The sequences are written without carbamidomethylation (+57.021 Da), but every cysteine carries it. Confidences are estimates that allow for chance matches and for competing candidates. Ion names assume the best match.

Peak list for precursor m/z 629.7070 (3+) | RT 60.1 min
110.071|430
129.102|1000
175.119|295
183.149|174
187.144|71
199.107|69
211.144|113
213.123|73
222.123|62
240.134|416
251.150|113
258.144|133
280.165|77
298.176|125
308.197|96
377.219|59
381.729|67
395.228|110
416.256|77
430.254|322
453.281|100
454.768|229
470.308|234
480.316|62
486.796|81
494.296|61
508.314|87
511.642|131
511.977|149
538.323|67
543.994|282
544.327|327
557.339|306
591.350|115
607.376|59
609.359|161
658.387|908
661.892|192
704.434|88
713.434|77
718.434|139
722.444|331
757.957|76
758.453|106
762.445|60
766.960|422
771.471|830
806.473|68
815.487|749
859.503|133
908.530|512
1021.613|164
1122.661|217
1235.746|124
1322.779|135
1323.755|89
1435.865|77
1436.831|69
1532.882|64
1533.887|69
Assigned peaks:
ion	m/z
y1	175.119
y4	470.308
y5	557.339
y6	658.387
y7	771.471
y8	908.530
y8++	454.768
y9	1021.613
y10	1122.661
y11	1235.746
y12	1322.779
y12++	661.892
y13	1435.865
y13++	718.434
y14++	766.960
y14+++	511.642
y15++	815.487
y15+++	543.994
b2	258.144
y4-NH3	453.281
y14-H2O++	757.957
y14-NH3++	758.453
b2-H2O	240.134
internal-PL-CO	183.149
internal-PL	211.144
internal-IH	251.150
internal-PLS-H2O	280.165
internal-PLS	298.176
internal-PPL	308.197
internal-PPLS	395.228
internal-PPLSL	508.314
internal-PPLSLT	609.359
imm H	110.071
y14+++ isotope	511.977
y15+++ isotope	544.327
ID: KEPPLSLTIHLTSPVVR
Confidence in the match: 0.99
Molecular formula: C86H147N23O24; Intensity explained: 73%; Cleavages seen: 13 of 16; Order not fixed by the main ion series: K1-E2, P14-V16

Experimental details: The sample was prepared from Homo sapiens. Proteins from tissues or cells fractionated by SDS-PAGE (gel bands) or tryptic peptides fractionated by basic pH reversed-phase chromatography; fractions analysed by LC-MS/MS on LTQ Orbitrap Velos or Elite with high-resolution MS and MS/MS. Experimental condition: clinical group: histologically normal; time: adult; material: B cells; extract: basic reversed-phase peptide fractionation; method: basic reversed-phase fractionation, LTQ Orbitrap Elite; fraction: 01. The experiment used HCD for fragmentation.